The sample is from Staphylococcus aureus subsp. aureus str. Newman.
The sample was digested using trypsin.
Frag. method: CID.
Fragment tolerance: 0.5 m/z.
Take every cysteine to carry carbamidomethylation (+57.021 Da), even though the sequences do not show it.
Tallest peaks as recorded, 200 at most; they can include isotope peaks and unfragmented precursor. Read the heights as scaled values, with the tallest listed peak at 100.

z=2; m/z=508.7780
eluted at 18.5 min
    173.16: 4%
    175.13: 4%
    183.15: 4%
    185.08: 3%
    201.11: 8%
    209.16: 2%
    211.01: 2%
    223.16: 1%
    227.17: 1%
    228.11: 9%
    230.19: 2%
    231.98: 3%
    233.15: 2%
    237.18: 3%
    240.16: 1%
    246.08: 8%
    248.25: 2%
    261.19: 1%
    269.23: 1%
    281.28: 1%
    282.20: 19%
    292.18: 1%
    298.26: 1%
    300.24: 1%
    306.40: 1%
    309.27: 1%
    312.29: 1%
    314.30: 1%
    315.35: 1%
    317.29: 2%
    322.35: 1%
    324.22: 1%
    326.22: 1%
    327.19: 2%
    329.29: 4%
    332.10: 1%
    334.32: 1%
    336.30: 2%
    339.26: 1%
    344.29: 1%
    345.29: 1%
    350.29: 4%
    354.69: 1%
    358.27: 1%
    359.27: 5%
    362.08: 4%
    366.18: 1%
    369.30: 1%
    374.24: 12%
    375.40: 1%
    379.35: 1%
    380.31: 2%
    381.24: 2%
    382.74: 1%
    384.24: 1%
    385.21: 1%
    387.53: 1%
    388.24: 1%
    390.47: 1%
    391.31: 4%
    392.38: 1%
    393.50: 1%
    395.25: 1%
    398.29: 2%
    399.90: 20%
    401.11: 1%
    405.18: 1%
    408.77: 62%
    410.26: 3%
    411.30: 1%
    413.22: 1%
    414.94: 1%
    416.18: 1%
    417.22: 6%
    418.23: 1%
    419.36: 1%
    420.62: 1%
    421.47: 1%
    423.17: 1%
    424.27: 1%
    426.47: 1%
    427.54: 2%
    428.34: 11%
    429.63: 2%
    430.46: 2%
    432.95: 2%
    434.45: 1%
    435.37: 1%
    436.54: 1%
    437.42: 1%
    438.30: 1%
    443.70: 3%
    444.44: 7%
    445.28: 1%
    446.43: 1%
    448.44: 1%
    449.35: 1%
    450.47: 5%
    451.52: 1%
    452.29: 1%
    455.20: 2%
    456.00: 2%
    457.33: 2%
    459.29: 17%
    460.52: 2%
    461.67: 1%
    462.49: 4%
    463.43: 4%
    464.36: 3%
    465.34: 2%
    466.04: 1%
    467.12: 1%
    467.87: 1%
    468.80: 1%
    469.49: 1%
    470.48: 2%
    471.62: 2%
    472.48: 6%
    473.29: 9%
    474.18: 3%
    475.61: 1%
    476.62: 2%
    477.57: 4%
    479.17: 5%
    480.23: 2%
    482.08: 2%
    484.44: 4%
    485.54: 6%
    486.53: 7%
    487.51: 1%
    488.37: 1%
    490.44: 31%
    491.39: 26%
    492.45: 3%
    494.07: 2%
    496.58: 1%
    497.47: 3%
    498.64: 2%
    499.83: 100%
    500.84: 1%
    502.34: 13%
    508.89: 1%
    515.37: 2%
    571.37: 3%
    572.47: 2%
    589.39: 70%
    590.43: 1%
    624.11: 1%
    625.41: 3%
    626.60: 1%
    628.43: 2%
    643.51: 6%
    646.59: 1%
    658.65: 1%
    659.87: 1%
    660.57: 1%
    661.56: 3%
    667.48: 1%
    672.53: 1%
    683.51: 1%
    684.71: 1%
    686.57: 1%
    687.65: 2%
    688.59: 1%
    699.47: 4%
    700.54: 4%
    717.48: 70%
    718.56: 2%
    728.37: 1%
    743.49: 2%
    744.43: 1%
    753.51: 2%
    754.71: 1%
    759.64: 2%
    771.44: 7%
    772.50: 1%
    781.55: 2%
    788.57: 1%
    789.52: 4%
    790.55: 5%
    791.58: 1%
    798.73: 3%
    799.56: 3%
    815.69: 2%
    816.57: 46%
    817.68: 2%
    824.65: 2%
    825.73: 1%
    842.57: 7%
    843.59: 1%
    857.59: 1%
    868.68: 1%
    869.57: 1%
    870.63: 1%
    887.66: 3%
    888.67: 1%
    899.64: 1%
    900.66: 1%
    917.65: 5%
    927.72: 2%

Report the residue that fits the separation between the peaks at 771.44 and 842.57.
A gap of 71.13 fits alanine (A), residue mass 71.04.

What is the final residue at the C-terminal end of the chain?
Arginine (R)

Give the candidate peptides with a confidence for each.
VTVQSQQAR
Confidence: 99%

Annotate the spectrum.
a2 (173.16) | y1 (175.13) | b2-H2O (183.15) | b2 (201.11) | y2-H2O (228.11) | y2 (246.08) | b3-H2O (282.20) | y3 (374.24) | y3 13C (375.40) | y7-H2O^2 (399.90) | y7^2 (408.77) | b4-H2O (410.26) | b4 (428.34) | y8^2 (459.29) | precursor-H2O^2 (499.83) | y4 (502.34) | y5-H2O (571.37) | y5-H2O 13C (572.47) | y5 (589.39) | y5 13C (590.43) | b6-H2O (625.41) | b6-H2O 13C (626.60) | b6 (643.51) | y6-H2O (699.47) | y6 (717.48) | y6 13C (718.56) | b7-H2O (753.51) | b7 (771.44) | b7 13C (772.50) | y7-NH3 (799.56) | y7 (816.57) | y7 13C (817.68) | b8 (842.57) | b8 13C (843.59) | y8 (917.65)

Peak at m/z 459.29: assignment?
It is y8^2 at m/z 459.29: the last 8 residues (TVQSQQAR), charge 2+.